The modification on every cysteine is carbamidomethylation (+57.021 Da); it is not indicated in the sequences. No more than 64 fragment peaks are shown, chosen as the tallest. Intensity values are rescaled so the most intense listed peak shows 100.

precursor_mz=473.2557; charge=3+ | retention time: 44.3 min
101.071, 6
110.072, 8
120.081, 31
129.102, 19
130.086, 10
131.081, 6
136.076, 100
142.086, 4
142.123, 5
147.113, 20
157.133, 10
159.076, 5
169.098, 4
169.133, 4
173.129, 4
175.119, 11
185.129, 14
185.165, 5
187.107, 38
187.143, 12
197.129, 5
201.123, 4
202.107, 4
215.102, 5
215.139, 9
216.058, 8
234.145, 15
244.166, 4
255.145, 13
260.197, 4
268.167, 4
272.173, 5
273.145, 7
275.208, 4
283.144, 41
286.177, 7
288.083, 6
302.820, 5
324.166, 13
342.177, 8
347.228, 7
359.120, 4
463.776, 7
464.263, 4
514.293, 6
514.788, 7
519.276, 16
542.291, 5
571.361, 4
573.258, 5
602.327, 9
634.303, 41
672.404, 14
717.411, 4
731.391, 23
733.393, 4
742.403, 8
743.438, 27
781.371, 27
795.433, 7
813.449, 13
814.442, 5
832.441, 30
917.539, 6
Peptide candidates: {"DVSAQDTELALKK": "90%"}
Chemical formula: C60H104N16O23; Cleavages seen: 3 of 12; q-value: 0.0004; Neutral mass: 1416.745 Da; Residues whose order the peaks leave open: D1-V2, S3-L11
Assigned peaks:
mz,ion
101.071,Q immonium
129.102,y1-H2O
130.086,y1-NH3
147.113,y1
187.107,a2
215.102,b2
275.208,y2
514.293,y9-H2O 2+
514.788,y9-NH3 2+
602.327,y11 2+
Further peaks fit a co-eluting peptide: YFDGDLSK, charge 2, m/z 472.72; its peaks: y2 234.145, y3 347.228, y5 519.276, y6 634.303, y7 781.371

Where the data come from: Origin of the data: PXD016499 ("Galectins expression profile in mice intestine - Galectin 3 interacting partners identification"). Sample source (organism): Mus musculus. The sample: strain: C57BL/6; material: jejunum enterocytes. The enzyme used for digestion was trypsin. MS2 fragmentation method: HCD.